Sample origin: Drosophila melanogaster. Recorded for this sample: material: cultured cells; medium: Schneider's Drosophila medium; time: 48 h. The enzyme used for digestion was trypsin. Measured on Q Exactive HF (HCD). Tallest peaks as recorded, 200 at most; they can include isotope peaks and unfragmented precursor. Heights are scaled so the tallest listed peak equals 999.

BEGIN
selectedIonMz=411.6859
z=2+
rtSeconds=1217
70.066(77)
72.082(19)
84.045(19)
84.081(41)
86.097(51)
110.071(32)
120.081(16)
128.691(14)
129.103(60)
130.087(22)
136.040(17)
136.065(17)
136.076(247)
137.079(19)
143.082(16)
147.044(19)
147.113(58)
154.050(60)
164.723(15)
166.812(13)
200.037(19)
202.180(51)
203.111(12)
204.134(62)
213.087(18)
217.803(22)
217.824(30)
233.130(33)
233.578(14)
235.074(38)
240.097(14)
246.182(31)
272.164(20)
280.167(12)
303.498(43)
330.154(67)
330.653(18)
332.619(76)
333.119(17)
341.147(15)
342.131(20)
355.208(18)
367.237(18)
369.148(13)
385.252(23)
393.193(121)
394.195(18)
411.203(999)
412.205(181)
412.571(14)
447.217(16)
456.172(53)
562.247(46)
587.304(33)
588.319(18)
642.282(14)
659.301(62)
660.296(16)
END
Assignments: y1 +K = 147.113; y2 +G = 204.134; y4 +QD = 447.217; y5 +D = 562.247; y6 +P = 659.301; y6^2 = 330.154; y1-18 = 129.103; y1-17 = 130.087; a2 = 233.130; internal PDQ = 341.147; internal PDQD = 456.172; imm(P) = 70.066; imm(Q-17) = 84.045; imm(K-17) = 84.081; imm(Y) = 136.076; imm(Y) iso1 = 137.079; y6^2 iso1 = 330.653
Peptide: YPDQDGK (almost certain)
PTMs: none
Chemical formula: C35H51N9O14
Bonds covered: 5 of 6
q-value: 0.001
Neutral mass: 821.357 Da